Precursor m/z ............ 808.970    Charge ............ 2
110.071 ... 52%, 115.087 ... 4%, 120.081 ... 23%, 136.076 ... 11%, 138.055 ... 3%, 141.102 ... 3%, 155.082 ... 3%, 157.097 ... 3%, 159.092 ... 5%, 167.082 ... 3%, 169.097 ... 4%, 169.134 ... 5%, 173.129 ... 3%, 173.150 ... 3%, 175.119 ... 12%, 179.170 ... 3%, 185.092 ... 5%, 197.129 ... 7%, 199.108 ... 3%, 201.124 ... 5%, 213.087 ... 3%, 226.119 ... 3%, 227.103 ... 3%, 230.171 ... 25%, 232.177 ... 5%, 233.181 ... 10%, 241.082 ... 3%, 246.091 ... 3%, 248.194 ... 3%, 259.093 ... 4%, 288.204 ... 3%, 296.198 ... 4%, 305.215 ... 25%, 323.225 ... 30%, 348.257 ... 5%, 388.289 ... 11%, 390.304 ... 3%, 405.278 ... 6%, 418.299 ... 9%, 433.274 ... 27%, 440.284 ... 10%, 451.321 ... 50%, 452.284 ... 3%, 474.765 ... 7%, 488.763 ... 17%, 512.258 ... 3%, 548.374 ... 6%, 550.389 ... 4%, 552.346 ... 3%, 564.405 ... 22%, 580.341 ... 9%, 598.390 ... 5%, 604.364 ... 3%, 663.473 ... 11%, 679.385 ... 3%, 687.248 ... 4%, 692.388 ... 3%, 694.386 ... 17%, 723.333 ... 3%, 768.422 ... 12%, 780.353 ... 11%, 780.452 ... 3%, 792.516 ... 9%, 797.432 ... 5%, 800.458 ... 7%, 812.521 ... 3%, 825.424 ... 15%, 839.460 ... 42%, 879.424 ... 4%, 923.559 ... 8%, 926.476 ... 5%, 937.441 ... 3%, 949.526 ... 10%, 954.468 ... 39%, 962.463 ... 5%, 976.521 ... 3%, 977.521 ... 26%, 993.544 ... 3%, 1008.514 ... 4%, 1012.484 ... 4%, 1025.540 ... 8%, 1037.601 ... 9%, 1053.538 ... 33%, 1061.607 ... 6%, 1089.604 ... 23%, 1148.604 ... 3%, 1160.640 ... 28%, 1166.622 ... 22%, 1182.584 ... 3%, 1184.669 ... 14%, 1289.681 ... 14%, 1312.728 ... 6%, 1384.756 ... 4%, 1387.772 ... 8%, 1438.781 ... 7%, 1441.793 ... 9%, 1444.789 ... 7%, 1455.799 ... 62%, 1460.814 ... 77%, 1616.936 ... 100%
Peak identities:
- Imm-F, 120.081
- whole tag, 305.215
- a1, 405.278
- b1, 433.274
- y1, 451.321
- a2, 552.346
- y2, 564.405
- b2, 580.341
- y3, 663.473
- b3, 694.386
- y4, 792.516
- a4, 797.432
- p-NH3++, 800.458
- b4, 825.424
- y5, 923.559
- a5, 926.476
- b5-NH3, 937.441
- b5, 954.468
- a6, 1025.540
- y6, 1037.601
- b6, 1053.538
- b7-H2O, 1148.604
- b7, 1166.622
- y7, 1184.669
- p, 1616.936
Proposed peptide: [+304.2071]-QFNMEVLK[+304.2071]
How sure: 99%
PTMs: a TMTpro tag on the N-terminus and a TMTpro tag on K8
Share of listed intensity explained: 40%
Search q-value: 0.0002
Organism: Rattus norvegicus
Observed mass: 1615.925 Da
Order not shown by the fragments: none

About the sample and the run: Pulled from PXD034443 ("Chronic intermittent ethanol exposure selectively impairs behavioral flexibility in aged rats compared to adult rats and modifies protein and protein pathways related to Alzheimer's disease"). The specimen is from Rattus norvegicus. Experimental condition: material: hippocampus; time: young adult (8 weeks old at start); tmt mix: ethanol gavage and water gavage rats; fraction: 10. Protein cleavage by trypsin. Data were collected on Q Exactive HF.